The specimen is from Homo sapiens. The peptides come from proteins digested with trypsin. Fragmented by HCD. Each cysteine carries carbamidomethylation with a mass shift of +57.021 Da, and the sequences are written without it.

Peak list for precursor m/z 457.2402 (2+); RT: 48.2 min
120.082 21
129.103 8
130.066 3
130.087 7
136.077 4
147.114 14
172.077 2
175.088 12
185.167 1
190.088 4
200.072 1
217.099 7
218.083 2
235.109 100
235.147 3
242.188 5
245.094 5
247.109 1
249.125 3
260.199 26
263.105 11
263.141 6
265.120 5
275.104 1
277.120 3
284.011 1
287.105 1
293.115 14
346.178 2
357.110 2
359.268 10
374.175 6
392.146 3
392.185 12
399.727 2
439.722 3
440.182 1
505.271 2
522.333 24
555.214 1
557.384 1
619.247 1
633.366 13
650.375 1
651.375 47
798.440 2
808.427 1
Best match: DFQ(+0.98)YVLK
Estimated confidence: 99%
Modified residues: deamidation on Q3
Molecular formula: C44H64N8O13
Monoisotopic mass: 912.4593 Da
Precursor mass error: +7.2 ppm
Intensity explained: 83%
Backbone bonds with an ion: 6 of 6
Protein: Noelin-3 (OLFM3, Q96PB7)
Protein positions: 110-116
Species: Homo sapiens
Residues the ladder does not order: none
Identified fragments: a2 at 235.11; y5 at 651.38; y2 at 260.20; y4 at 522.33; immonium F at 120.08; y1 at 147.11; int(Q(+0.98)Y) at 293.12; int(Q(+0.98)YV) at 392.19; b2 at 263.11; y3 at 359.27; y1-18 at 129.10; y1-17 at 130.09; int(YV) at 263.14; b2-18 at 245.09; int(Q(+0.98)Y-28) at 265.12; y2-18 at 242.19; immonium Y at 136.08; b3 at 392.15; int(FQ(+0.98)-28) at 249.13; int(YV-28) at 235.15; int(FQ(+0.98)) at 277.12; int(Q(+0.98)YVL) at 505.27; y6 at 798.44; y6^2+ at 399.73; b4 at 555.21; int(FQ(+0.98)Y) at 440.18